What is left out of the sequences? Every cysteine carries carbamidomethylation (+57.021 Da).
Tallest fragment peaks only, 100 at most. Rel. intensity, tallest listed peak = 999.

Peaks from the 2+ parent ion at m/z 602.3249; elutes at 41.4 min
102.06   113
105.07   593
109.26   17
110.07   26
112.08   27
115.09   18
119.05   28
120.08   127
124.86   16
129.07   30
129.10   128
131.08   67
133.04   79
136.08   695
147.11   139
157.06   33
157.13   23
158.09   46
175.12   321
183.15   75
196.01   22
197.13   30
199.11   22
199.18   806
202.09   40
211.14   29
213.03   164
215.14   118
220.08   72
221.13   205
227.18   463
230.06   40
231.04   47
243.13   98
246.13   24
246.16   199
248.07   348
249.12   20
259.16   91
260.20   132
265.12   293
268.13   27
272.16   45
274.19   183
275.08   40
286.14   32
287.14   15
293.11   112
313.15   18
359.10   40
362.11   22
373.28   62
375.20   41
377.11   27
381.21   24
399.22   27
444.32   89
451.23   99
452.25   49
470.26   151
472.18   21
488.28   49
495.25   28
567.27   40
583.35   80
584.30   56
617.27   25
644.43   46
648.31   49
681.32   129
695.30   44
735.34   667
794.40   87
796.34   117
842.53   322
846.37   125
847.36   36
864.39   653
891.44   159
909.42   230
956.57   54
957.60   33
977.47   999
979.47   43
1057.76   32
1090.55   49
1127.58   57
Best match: ILIESCIEAR
Certainty: high, 99%
Theoretical neutral mass: 1202.6329 Da; Matched intensity: 49%; Bonds covered: 9 of 9; Order not fixed by the main ion series: none
Fragment matches:
102.06	immonium E
133.04	immonium C(cam)
158.09	y1-NH3
175.12	y1
199.18	a2
215.14	int. IE-CO
220.08	int. SC-CO
227.18	b2
230.06	int. SC-H2O
243.13	int. IE
246.16	y2
248.07	int. SC
359.10	int. ESC-H2O
375.20	y3
377.11	int. ESC
488.28	y4
648.31	y5
735.34	y6
846.37	y7-H2O
847.36	y7-NH3
864.39	y7
977.47	y8
1090.55	y9

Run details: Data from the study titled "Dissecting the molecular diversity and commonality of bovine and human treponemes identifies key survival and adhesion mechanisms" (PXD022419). Conditions of this sample: organism: Treponema pedis; material: cell pellet. Peptides were produced with trypsin as the protease. Tandem mass spectra were obtained on Q Exactive.